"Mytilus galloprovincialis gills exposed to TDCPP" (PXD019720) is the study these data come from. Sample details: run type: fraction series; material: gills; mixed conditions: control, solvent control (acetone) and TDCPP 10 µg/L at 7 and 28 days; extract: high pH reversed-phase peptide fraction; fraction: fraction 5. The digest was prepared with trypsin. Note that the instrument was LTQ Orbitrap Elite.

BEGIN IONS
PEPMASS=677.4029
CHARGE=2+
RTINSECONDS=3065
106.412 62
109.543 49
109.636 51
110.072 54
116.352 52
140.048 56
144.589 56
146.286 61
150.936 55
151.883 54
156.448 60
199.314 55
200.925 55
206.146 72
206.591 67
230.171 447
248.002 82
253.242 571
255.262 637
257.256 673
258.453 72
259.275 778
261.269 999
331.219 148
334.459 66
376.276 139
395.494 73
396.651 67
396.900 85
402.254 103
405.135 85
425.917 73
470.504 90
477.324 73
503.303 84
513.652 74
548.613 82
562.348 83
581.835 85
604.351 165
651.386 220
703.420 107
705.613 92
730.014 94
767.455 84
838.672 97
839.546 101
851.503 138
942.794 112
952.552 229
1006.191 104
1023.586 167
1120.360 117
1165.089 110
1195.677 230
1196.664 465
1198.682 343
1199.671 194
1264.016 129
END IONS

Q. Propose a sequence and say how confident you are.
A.
* (tmt)-TATTVSSTK(tmt) (firm)

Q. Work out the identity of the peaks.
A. cleaved tag 230.171, b1 331.219, y1 376.276, b2 402.254, y2 477.324, b3 503.303, b4 604.351, y4 651.386, b5 703.420, y6 851.503, y7 952.552, y8 1023.586

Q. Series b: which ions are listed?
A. b1, b2, b3, b4 and b5.

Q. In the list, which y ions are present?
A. y1, y2, y4, y6, y7 and y8.

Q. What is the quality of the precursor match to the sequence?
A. Theoretical m/z = 677.4031, thus error = -0.3 ppm.

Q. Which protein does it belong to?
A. Lysosome-associated membrane glycoprotein 5 (MGAL_10B008084, A0A8B6C5E3), residues 88 to 96 (other genes whose proteins hold it: 1).